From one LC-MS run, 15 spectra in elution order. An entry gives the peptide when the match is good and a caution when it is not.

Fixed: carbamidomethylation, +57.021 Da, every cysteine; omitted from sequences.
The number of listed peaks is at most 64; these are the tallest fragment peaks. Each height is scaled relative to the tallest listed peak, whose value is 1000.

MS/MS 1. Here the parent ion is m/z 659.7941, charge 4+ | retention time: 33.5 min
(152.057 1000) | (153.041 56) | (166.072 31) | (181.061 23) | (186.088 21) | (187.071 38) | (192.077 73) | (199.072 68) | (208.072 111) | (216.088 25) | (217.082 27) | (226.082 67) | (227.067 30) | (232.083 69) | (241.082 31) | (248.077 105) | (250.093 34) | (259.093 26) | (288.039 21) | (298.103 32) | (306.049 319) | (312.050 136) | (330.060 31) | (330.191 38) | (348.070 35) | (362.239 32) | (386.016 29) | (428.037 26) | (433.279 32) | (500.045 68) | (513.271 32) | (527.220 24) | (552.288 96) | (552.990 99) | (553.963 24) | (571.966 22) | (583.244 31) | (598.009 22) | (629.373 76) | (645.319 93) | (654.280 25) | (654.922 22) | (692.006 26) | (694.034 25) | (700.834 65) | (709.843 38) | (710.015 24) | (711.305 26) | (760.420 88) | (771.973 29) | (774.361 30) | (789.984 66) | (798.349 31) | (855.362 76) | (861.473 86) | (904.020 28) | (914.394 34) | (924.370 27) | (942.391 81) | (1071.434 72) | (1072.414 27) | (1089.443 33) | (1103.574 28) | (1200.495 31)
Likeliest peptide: EDAERAGSGSEEEGEGGQTTPEASKK
Probability: 0.90
Alternative assignments: nothing close
Bonds covered: 9 of 25
Species: Ruegeria pomeroyi
Order not fixed by the main ion series: E1-E11, G14-E15, G16-Q18, P21-E22, S24-K26
Fragment assignments:
217.082,a2
227.067,b2-H2O
298.103,b3-H2O
330.191,y6 2+
362.239,y3
433.279,y4
552.288,y11 2+
583.244,b5-H2O
645.319,y13 2+
654.280,b6-H2O
700.834,y14-H2O 2+
709.843,y14 2+
711.305,b7-H2O
760.420,y7
774.361,y15 2+
855.362,b9-H2O
861.473,y8
942.391,b10-H2O
1071.434,b11-H2O
1072.414,b11-NH3
1089.443,b11
1103.574,y11

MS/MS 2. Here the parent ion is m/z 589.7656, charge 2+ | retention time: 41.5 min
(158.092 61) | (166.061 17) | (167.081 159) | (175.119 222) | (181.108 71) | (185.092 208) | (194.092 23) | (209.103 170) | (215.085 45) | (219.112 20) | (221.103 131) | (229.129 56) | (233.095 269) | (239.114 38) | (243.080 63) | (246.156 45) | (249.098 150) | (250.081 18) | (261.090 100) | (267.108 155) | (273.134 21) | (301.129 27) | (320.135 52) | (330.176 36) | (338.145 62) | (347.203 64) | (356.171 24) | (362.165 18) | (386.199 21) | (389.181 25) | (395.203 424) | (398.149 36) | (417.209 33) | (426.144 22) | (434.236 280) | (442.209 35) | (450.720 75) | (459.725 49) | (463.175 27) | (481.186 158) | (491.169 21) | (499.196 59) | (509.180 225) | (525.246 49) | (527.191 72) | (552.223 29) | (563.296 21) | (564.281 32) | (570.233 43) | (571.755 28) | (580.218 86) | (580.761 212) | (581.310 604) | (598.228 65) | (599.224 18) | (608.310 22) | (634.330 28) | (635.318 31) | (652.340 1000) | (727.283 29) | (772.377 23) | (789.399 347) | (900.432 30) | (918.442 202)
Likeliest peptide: EMEHAFSTAR
Probability: 0.99
Alternative assignments: nothing close
Bonds covered: 9 of 9
Species: Ruegeria pomeroyi
Order not fixed by the main ion series: none
Fragment assignments:
158.092,y1-NH3
175.119,y1
181.108,int HA-CO
209.103,int HA
219.112,int AF
229.129,y2-NH3
233.095,a2
239.114,int EH-CO
243.080,b2-H2O
246.156,y2
249.098,int EH-H2O
261.090,b2
267.108,int EH
320.135,int EHA-H2O
330.176,y3-NH3
338.145,int EHA
347.203,y3
356.171,int HAF
386.199,y7-H2O 2+
395.203,y7 2+
398.149,int MEH
417.209,y4-NH3
434.236,y4
450.720,y8-H2O 2+
459.725,y8 2+
499.196,a4
509.180,b4-H2O
525.246,y9 2+
527.191,b4
563.296,y5-H2O
564.281,y5-NH3
570.233,a5
580.218,b5-H2O
580.761,parent-H2O 2+
598.228,b5
634.330,y6-H2O
635.318,y6-NH3
652.340,y6
727.283,b6-H2O
772.377,y7-NH3
789.399,y7
900.432,y8-H2O
918.442,y8

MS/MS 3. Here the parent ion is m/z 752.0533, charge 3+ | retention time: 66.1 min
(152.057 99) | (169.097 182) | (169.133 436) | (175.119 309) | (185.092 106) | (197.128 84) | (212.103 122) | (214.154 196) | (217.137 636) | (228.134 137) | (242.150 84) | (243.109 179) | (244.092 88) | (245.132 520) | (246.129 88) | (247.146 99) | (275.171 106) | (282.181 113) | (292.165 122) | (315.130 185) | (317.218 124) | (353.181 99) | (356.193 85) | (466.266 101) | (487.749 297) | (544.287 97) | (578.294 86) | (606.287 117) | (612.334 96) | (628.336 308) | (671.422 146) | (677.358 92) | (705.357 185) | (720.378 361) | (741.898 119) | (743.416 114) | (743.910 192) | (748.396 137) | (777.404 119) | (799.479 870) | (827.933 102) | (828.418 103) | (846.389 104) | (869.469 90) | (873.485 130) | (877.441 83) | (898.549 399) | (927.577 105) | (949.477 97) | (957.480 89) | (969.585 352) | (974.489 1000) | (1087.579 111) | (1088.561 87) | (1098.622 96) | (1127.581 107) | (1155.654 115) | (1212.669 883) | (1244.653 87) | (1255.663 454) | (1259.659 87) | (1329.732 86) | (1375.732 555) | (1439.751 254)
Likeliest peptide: IMLNQTNPSPALPEGERSTAK
Probability: 0.90
Alternative assignments: nothing close
Bonds covered: 8 of 20
Species: Ruegeria pomeroyi
Order not fixed by the main ion series: I1-M2, L3-T6, P8-S9, P10-A11, G15-K21
Fragment assignments:
217.137,a2
245.132,b2
282.181,int PAL
353.181,int PSPA
356.193,int LNQ
466.266,int PSPAL
487.749,y9 2+
544.287,y10 2+
628.336,y12 2+
720.378,y14 2+
748.396,y7
777.404,y15 2+
877.441,y8
974.489,y9
1087.579,y10
1127.581,parent 2+
1255.663,y12
1439.751,y14
Further peaks fit a co-eluting peptide: KYGGEAVGAGNILVR (2+), giving y1 175.119, b2 292.165, b6 606.287, y6 671.422, b7 705.357, y8 799.479, y9 898.549, y10 969.585, y11 1098.622, y12 1155.654, y13 1212.669, y14 1375.732

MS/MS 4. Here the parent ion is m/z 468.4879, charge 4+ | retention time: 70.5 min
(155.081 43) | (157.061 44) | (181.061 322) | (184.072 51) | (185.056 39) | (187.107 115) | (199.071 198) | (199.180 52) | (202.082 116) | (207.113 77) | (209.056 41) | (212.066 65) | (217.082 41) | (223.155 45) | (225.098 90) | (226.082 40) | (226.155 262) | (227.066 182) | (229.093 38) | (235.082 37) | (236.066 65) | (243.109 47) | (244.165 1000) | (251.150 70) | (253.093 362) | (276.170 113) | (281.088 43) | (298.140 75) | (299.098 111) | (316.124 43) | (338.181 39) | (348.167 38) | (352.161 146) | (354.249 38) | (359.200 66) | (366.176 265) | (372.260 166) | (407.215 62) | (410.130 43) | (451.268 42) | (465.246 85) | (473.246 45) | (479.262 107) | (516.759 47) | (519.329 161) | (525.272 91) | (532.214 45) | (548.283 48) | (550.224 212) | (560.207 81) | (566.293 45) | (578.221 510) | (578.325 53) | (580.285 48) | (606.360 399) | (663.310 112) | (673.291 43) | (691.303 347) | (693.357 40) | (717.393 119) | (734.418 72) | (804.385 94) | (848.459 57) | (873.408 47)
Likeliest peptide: EDVDHLLSNNQSFKPK
Probability: 0.90
Alternative assignments: nothing close
Bonds covered: 7 of 15
Species: Ruegeria pomeroyi
Order not fixed by the main ion series: E1-L7, S8-N9, P15-K16
Fragment assignments:
184.072,int SN-H2O
202.082,int SN
217.082,a2
223.155,int HL-CO
225.098,int DH-CO
226.155,y2-H2O
227.066,b2-H2O
229.093,int NN
243.109,int NQ
244.165,y2
251.150,int HL
253.093,int DH
276.170,int FK
316.124,int SNN
352.161,int VDH
354.249,y3-H2O
359.200,y6-NH3 2+
366.176,int DHL
372.260,y3
451.268,int HLLS
465.246,int VDHL
473.246,y8-NH3 2+
479.262,int DHLL
516.759,y9-NH3 2+
519.329,y4
525.272,y9 2+
578.221,b5-H2O
606.360,y5
691.303,b6-H2O
717.393,y6-NH3
734.418,y6
804.385,b7-H2O
848.459,y7

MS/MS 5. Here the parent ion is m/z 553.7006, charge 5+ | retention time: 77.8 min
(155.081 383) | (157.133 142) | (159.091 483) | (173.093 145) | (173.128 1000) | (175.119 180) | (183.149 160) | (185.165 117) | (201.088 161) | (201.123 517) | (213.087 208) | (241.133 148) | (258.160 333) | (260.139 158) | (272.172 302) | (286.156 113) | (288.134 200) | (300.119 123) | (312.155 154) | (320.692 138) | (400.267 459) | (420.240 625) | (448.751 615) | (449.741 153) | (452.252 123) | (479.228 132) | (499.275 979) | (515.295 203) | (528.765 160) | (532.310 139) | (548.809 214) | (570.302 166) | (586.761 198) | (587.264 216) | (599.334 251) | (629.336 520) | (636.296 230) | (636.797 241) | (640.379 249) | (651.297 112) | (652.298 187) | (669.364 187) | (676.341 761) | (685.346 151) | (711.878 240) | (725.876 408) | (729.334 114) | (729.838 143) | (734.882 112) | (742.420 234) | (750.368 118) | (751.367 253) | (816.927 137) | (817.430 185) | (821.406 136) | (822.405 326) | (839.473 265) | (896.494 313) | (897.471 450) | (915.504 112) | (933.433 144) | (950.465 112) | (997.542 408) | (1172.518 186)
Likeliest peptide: EALVGVHQVHSPDVVTVTGPLNDKPR
Probability: 0.99
Alternative assignments: nothing close
Bonds covered: 14 of 25
Species: Ruegeria pomeroyi
Order not fixed by the main ion series: E1-A2, L3-D13
Fragment assignments:
155.081,int GP
173.093,a2
173.128,int VT-CO
175.119,y1
201.088,b2
201.123,int VT
213.087,int PD
272.172,y2
300.119,int SPD
312.155,int PDV
400.267,y3
420.240,y7 2+
448.751,y8 2+
452.252,b5-H2O
499.275,y9 2+
515.295,y4
548.809,y10 2+
570.302,b11-H2O 2+
599.334,y11 2+
629.336,y5
676.341,b13-H2O 2+
685.346,b13 2+
725.876,b14-H2O 2+
734.882,b14 2+
742.420,y6
839.473,y7
896.494,y8
915.504,b9-H2O
997.542,y9

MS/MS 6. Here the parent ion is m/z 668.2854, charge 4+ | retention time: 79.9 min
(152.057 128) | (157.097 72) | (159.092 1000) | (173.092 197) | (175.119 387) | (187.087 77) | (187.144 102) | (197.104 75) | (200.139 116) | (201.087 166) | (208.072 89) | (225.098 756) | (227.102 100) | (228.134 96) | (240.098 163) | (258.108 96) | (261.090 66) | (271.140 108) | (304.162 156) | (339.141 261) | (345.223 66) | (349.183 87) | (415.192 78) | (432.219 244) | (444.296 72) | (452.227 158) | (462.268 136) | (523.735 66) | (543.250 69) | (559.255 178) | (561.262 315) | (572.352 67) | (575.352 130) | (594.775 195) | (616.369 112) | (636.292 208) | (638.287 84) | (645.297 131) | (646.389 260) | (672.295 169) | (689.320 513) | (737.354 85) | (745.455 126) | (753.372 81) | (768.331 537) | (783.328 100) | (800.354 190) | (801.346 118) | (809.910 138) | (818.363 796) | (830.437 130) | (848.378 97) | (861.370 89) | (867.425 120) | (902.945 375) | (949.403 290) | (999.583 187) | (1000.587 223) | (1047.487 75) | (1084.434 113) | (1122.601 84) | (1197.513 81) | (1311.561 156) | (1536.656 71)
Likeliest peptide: SHNIGEVHDGAATMDWMEQEQER
Probability: 0.99
Alternative assignments: nothing close
Bonds covered: 17 of 22
Species: Ruegeria pomeroyi
Order not fixed by the main ion series: S1-H2, G5-E6, H8-G10, M14-D15
Fragment assignments:
159.092,imm(W)
173.092,int AT
175.119,y1
197.104,a2
200.139,int NI-CO
225.098,b2
228.134,int NI
240.098,int EQ-H2O
258.108,int EQ
261.090,int ME
304.162,y2
339.141,b3
415.192,y3-NH3
432.219,y3
452.227,b4
523.735,b10 2+
543.250,y4-H2O
559.255,b11 2+
561.262,y4
594.775,b12 2+
636.292,b13-H2O 2+
638.287,b6
645.297,b13 2+
672.295,y5-NH3
689.320,y5
737.354,b7
768.331,b15 2+
800.354,y6-H2O
818.363,y6
861.370,b16 2+
949.403,y7

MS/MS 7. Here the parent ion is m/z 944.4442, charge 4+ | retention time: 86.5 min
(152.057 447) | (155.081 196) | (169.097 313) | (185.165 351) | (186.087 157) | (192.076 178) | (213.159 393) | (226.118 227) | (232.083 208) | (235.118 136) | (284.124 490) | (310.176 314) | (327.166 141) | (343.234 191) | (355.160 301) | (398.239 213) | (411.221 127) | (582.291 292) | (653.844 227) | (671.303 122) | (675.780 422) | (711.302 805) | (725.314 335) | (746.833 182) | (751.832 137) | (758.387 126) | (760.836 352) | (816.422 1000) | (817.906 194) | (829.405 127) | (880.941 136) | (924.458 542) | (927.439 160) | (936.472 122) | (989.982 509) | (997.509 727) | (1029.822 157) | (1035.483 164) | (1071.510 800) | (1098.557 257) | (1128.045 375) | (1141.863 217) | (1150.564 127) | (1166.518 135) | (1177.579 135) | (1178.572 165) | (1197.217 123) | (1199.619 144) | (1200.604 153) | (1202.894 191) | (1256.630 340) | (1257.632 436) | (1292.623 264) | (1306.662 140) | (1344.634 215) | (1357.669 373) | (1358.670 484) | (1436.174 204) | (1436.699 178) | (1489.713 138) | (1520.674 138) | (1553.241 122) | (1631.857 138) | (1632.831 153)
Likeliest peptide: APGESASAPHGTEGGDVIYMSEPLDRPQTLEGNTYK
Probability: 0.90
Alternative assignments: nothing close
Bonds covered: 16 of 35
Species: Ruegeria pomeroyi
Order not fixed by the main ion series: A1-P2, S5-A8, P9-D16, P23-D25, P27-E31, G32-N33, Y35-K36
Fragment assignments:
155.081,int PG
169.097,b2
226.118,b3
235.118,int PH
284.124,int PGE
310.176,y2
327.166,a4
355.160,b4
411.221,y3
582.291,y5
653.844,y11 2+
671.303,b8
711.302,b16 2+
751.832,b17-H2O 2+
760.836,b17 2+
816.422,y14 2+
880.941,y15 2+
924.458,y16 2+
989.982,y17 2+
1035.483,y28 3+
1071.510,y18 2+
1128.045,y19 2+
1150.564,y10
1177.579,y20 2+
1202.894,y34 3+
1306.662,y11
1520.674,b17
1631.857,y14
Further peaks fit a co-eluting peptide: IVANMTGTTPAAWNDPVK (2+), giving b2 213.159, y3 343.234, b4 398.239, y6 758.387, y9 997.509, y10 1098.557, y12 1256.630, y13 1357.669

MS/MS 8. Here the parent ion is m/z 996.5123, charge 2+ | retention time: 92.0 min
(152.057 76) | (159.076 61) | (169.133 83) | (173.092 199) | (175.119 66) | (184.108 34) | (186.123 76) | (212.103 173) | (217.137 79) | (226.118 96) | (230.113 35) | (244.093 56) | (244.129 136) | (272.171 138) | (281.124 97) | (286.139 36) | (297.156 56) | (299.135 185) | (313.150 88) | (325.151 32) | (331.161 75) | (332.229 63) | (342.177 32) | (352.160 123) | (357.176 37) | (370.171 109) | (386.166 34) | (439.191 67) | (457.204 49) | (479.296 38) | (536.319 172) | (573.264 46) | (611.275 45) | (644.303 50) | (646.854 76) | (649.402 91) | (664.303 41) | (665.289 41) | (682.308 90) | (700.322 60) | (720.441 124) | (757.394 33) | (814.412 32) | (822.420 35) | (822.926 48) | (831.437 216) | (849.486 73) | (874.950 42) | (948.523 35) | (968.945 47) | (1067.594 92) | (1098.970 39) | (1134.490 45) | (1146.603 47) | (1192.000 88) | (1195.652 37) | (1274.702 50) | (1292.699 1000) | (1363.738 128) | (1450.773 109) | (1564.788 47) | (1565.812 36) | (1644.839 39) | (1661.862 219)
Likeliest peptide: TAASPNSAPQAFEALGFGKK
Probability: 0.99
Alternative assignments: nothing close
Bonds covered: 14 of 19
Species: Ruegeria pomeroyi
Order not fixed by the main ion series: T1-A2, P5-N6, A11-F12, G18-K20
Fragment assignments:
159.076,int AS
173.092,b2
184.108,int PN-CO
186.123,int GK
212.103,int PN
226.118,b3-H2O
230.113,int AAS
244.129,b3
281.124,int SPN-H2O
297.156,int APQ
299.135,int SPN
313.150,b4-H2O
331.161,b4
332.229,y3
370.171,int ASPN
386.166,int SPNS
479.296,y4
536.319,y5
573.264,int PQAFE
611.275,b7-H2O
644.303,int PQAFEA
646.854,y12 2+
649.402,y6
682.308,b8-H2O
700.322,b8
720.441,y7
822.926,y16-NH3 2+
831.437,y16 2+
849.486,y8
874.950,y17 2+
1067.594,y10
1195.652,y11
1274.702,y12-H2O
1292.699,y12
1363.738,y13
1450.773,y14
1644.839,y16-NH3
1661.862,y16

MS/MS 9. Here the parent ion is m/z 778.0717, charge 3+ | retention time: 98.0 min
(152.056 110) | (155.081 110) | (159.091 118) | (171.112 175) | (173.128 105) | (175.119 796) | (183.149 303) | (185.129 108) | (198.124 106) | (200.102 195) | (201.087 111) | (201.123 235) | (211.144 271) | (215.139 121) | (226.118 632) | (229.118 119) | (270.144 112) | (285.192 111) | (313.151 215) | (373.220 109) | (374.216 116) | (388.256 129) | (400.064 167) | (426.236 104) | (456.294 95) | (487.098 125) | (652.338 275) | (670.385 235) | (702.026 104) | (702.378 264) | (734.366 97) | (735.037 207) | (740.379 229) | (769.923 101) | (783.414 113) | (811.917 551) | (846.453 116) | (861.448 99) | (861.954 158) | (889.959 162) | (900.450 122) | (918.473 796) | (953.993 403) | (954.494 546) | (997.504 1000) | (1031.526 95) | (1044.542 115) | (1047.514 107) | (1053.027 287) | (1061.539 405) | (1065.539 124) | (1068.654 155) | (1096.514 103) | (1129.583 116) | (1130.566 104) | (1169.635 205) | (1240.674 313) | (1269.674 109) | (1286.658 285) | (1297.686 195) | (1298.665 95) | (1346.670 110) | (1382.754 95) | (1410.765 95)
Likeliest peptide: LPQSAGGVGYVPYENLIGRADR
Probability: 0.90
Alternative assignments: nothing close
Bonds covered: 11 of 21
Species: Ruegeria pomeroyi
Order not fixed by the main ion series: Y10-V11, P12-D21
Fragment assignments:
171.112,int IG
175.119,y1
183.149,a2
198.124,int PQ-CO
211.144,b2
226.118,int PQ
313.151,int PQS
426.236,b4
652.338,y11 2+
740.379,y21 3+
783.414,y13 2+
811.917,y14 2+
861.448,y15 2+
861.954,y15 2+ isotope
889.959,y16 2+
918.473,y17 2+
953.993,y18 2+
954.494,y18 2+ isotope
997.504,y19 2+
1053.027,y20-NH3 2+
1061.539,y20 2+
1286.658,y11-NH3

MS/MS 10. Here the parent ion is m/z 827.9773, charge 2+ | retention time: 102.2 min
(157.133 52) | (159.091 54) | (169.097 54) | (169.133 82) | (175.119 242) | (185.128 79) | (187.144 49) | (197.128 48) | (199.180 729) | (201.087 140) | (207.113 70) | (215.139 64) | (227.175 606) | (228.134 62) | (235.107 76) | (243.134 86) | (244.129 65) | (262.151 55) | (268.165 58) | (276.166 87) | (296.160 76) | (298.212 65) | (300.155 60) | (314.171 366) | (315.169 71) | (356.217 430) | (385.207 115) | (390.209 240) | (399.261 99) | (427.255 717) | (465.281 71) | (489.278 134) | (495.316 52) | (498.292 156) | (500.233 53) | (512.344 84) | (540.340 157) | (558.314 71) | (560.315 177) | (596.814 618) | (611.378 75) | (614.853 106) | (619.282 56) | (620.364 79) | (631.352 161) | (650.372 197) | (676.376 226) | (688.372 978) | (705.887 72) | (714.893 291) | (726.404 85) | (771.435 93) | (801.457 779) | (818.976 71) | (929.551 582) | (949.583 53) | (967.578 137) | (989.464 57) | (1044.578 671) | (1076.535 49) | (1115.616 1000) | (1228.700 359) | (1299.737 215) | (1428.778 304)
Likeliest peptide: LIEALADKLGAAVGASR
Probability: 0.99
Alternative assignments: nothing close
Bonds covered: 15 of 16
Species: Ruegeria pomeroyi
Order not fixed by the main ion series: G14-A15
Fragment assignments:
157.133,int AL-CO
175.119,y1
185.128,int AL
199.180,a2
201.087,int EA
215.139,int IE-CO
227.175,b2
228.134,int AVG
243.134,int IE
244.129,int DK
262.151,y2
296.160,int IEA-H2O
300.155,int LAD
314.171,int IEA
356.217,b3
385.207,int EALA
390.209,y4
399.261,a4
427.255,b4
465.281,y10 2+
489.278,y5
512.344,a5
540.340,b5
558.314,y12 2+
560.315,y6
611.378,b6
614.853,y13 2+
631.352,y7
650.372,y14 2+
688.372,y8
705.887,y15-H2O 2+
714.893,y15 2+
726.404,b7
771.435,y16 2+
801.457,y9
818.976,parent-H2O 2+
929.551,y10
967.578,b9
1044.578,y11
1115.616,y12
1228.700,y13
1299.737,y14
1428.778,y15

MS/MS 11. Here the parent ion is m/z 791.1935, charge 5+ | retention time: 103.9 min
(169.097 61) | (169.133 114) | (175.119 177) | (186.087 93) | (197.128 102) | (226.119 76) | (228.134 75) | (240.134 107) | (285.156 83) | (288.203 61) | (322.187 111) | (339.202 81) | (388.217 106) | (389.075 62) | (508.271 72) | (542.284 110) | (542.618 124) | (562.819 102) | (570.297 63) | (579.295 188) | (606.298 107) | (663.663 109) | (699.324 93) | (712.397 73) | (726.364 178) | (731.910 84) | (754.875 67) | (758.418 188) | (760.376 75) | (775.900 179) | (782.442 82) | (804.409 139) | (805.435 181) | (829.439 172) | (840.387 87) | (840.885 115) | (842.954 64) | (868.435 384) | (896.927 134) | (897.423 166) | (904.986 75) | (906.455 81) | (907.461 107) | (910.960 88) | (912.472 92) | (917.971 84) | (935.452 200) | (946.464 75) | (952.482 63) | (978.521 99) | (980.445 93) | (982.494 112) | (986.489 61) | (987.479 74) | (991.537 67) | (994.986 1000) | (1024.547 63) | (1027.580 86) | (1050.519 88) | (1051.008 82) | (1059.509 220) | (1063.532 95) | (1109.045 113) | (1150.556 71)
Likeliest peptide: RPNEAMHVKPYGAVGQVEPVLCNLRDDNSVAQTMR
Probability: 0.90
Alternative assignments: nothing close
Bonds covered: 15 of 34
Species: Ruegeria pomeroyi
Order not fixed by the main ion series: R1-M6, H7-V8, K9-A13, N23-D27, N28-V30, A31-M34
Fragment assignments:
169.133,int PV-CO
175.119,y1
186.087,int GQ
197.128,int PV
228.134,int QV
285.156,int VGQ
579.295,b16 3+
606.298,y5
663.663,y17 3+
699.324,b6
726.364,b13 2+
760.376,y13 2+
775.900,b14 2+
804.409,b15 2+
840.387,y14 2+
840.885,y14 2+ isotope
868.435,b16 2+
896.927,y15 2+
897.423,y15 2+ isotope
906.455,y8
907.461,a8
917.971,b17 2+
935.452,b8
946.464,y16 2+
982.494,b18 2+
994.986,y17 2+
1059.509,y18 2+
1109.045,y19 2+

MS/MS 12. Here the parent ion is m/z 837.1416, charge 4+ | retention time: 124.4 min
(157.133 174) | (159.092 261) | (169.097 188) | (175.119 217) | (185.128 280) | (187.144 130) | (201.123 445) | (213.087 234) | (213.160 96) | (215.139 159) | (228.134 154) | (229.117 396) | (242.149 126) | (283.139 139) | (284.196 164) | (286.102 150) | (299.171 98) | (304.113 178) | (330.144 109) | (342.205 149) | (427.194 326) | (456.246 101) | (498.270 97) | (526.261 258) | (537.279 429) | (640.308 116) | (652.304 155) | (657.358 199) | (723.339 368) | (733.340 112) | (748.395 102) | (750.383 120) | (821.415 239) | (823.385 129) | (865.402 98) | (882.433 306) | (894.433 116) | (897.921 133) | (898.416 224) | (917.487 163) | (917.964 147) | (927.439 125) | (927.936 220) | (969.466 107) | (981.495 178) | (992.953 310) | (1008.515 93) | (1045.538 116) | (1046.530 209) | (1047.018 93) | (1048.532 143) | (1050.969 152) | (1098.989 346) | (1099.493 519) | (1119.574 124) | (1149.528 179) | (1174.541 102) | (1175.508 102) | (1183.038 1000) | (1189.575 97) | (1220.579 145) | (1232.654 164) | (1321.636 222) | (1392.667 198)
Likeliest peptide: DLINPSQNVPAPDMGTGEREMAWIADQYAR
Probability: 0.90
Alternative assignments: nothing close
Bonds covered: 12 of 29
Species: Ruegeria pomeroyi
Order not fixed by the main ion series: D1-L2, P5-N8, P10-A11, P12-D13, G15-I24, Q27-A29
Fragment assignments:
157.133,int IA-CO
159.092,imm(W)
169.097,int PA
175.119,y1
185.128,int IA
201.123,a2
213.087,int PD
228.134,int IN
229.117,b2
342.205,b3
427.194,int NPSQ
456.246,b4
526.261,int PSQNV
537.279,y4
652.304,y5
723.339,y6
750.383,b7-H2O
865.402,b8-NH3
882.433,b8
927.439,y16 2+
927.936,y16 2+ isotope
981.495,b9
992.953,y17 2+
1098.989,y19 2+
1099.493,y19 2+ isotope
1174.541,y21-NH3 2+
1183.038,y21 2+

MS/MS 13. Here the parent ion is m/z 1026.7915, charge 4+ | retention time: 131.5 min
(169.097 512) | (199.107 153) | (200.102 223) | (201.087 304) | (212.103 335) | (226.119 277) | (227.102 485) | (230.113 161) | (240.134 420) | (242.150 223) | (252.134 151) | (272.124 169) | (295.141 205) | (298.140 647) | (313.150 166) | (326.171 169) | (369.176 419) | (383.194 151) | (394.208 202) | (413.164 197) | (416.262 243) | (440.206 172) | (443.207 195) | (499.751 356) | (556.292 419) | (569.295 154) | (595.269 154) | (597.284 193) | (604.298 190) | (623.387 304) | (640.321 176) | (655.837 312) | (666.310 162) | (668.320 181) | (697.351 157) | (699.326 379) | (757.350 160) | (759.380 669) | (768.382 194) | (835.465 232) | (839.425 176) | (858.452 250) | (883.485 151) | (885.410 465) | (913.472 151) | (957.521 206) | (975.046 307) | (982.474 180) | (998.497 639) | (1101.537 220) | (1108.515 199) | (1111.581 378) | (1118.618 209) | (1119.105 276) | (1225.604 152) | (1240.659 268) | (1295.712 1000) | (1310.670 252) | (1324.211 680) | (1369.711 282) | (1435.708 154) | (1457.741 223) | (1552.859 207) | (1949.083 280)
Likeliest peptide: NPPDAYVQLIQAFPAGSVATDPVTVEKPAAVVVPMDLAGR
Probability: 0.85
Alternative assignments: nothing close
Bonds covered: 15 of 39
Species: Ruegeria pomeroyi
Order not fixed by the main ion series: N1-P2, P3-V7, Q11-A12, P14-V18, A19-D21, P22-V25, E26-K27, P28-V31, P34-D36, L37-R40
Fragment assignments:
212.103,b2
226.119,int PAG
240.134,int PAA
242.150,int AAV
313.150,int PAGS
416.262,y4
757.350,b7
759.380,y7
858.452,y8
885.410,b8
957.521,y9
975.046,y19 2+
998.497,b9
1111.581,b10
1118.618,y22 2+
1295.712,y13
1310.670,b12
1324.211,y27 2+
1457.741,b13
1552.859,y15
1949.083,y19

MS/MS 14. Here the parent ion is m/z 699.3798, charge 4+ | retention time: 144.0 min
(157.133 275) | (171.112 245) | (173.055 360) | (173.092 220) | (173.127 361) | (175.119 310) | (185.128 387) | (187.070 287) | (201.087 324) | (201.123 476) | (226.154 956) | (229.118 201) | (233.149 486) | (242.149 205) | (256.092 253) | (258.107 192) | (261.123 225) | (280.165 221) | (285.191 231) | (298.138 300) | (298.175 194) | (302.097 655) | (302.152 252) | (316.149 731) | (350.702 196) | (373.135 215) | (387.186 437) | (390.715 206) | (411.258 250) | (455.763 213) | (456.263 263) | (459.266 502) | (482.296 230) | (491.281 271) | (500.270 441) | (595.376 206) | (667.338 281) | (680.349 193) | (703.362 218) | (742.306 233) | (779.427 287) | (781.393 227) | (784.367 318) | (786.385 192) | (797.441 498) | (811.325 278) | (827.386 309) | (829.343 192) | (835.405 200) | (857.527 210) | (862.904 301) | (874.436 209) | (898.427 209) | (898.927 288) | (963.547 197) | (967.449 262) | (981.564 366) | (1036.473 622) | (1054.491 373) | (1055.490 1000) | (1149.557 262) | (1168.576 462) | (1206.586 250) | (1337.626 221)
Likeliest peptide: LSDLAPTVLALMGLPKPPEMTGESLIT
Probability: 0.60
Alternative assignments: nothing close
Fragment assignments:
173.127,a2
201.123,b2
233.149,y2
280.165,int PTV-H2O
298.138,b3-H2O
298.175,int PTV
302.152,int LMG
316.149,b3
387.186,int SDLA
411.258,int PTVL
482.296,int PTVLA
500.270,b5
595.376,int PTVLAL
779.427,b8-H2O
797.441,b8
963.547,b10-H2O
981.564,b10
Further peaks fit a co-eluting peptide: DGEAASFGGHIGYNFDLGNR (3+), giving b2 173.055, y1 175.119, b3 302.097, b4 373.135, y4 459.266, y7 835.405, y9 1055.490, y10 1168.576

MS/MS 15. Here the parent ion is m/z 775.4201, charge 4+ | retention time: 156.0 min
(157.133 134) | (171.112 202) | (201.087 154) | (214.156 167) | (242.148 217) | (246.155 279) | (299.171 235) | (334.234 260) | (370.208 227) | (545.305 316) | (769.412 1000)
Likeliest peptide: GIQAAEISAILKDQIKNFGQEAEVAEIGR
Probability: 0.60
Alternative assignments: nothing close
Fragment assignments:
171.112,b2
299.171,b3
370.208,b4
545.305,y5

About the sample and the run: Organisms in this study: Alteromonas macleodii and Ruegeria pomeroyi DSS-3. The proteins underwent trypsin digestion. The mass spectrometer used for acquisition was Orbitrap Fusion.